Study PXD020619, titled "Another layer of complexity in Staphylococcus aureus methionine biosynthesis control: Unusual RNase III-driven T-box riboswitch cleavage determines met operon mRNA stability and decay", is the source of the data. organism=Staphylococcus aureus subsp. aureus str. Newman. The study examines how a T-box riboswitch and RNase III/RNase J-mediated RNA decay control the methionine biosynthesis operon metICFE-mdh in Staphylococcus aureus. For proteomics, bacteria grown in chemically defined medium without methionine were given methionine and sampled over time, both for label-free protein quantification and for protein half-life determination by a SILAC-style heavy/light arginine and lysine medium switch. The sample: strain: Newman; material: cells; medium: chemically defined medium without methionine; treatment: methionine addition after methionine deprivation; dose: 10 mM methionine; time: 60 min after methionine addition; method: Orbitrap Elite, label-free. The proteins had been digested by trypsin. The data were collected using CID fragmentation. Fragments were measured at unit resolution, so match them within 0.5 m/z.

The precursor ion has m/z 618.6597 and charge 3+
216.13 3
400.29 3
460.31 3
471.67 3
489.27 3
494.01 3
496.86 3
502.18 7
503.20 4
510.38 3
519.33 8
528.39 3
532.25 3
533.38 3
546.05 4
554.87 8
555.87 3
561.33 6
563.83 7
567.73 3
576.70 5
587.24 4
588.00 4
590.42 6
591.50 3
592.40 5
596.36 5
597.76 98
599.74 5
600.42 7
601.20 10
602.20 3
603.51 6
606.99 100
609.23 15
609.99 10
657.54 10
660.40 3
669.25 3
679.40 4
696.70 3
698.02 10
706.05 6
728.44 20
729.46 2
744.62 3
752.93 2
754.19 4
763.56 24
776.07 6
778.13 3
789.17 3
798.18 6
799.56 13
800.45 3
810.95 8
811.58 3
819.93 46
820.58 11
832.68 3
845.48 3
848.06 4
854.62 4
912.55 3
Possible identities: {"(cam)-GTLDDKGPTIAAYYAIK": 0.65}
Measured neutral mass: 1852.957 Da
Peaks accounted for: y15 2+ 819.93; y14 2+ 763.56; y6 728.44; y7 799.56; y5 657.54; b10-H2O 2+ 519.33; y8 912.55; b2 216.13; y7 iso1 800.45; y6 iso1 729.46